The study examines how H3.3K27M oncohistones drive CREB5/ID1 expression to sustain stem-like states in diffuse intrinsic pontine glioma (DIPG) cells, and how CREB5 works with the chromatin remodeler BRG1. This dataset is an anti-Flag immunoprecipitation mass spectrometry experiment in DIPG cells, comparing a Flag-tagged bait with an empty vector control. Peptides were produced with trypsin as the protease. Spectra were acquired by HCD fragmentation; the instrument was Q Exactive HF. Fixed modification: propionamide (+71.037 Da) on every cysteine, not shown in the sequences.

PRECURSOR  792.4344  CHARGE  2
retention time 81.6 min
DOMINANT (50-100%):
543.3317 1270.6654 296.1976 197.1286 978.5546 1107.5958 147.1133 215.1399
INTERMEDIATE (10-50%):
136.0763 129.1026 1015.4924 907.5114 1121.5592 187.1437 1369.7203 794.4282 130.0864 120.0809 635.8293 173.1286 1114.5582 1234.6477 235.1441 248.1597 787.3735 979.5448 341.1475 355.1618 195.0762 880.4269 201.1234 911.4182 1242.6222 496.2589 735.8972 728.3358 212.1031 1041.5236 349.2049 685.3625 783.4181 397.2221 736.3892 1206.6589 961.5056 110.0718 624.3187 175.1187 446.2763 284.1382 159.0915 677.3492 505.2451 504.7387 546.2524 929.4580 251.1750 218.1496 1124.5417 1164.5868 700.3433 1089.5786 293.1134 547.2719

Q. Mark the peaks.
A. {"147.1133": "y1", "446.2763": "y3", "543.3317": "y4", "794.4282": "y6", "907.5114": "y7", "978.5546": "y8", "1107.5958": "y9", "1270.6654": "y10", "635.8293": "y10^2", "1369.7203": "y11", "685.3625": "y11^2", "735.8972": "y12^2", "215.1399": "b2", "677.3492": "b6", "1041.5236": "b9", "129.1026": "y1-H2O", "130.0864": "y1-NH3", "1089.5786": "y9-H2O", "197.1286": "b2-H2O", "296.1976": "b3-H2O", "1121.5592": "b10-NH3", "187.1437": "a2", "783.4181": "p-H2O^2", "173.1286": "internal-TV-CO", "201.1234": "internal-TV", "284.1382": "internal-PW", "293.1134": "internal-YE", "397.2221": "internal-PWL", "110.0718": "immonium H", "136.0763": "immonium Y", "159.0915": "immonium W"}

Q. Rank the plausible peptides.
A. ITVYEALNHPWLK (prob. 0.99)

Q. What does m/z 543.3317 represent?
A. What appears at m/z 543.3317 is y4, namely the last 4 residues (PWLK), charge 1+.

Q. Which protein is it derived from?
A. Peripheral plasma membrane protein CASK (CASK, O14936), residues 265 to 277.

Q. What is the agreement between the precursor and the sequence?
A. Theoretical m/z 792.4327; mass error +2.2 ppm.

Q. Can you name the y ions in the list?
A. y1, y3, y4, y6, y7, y8, y9, y10, y11 and y12.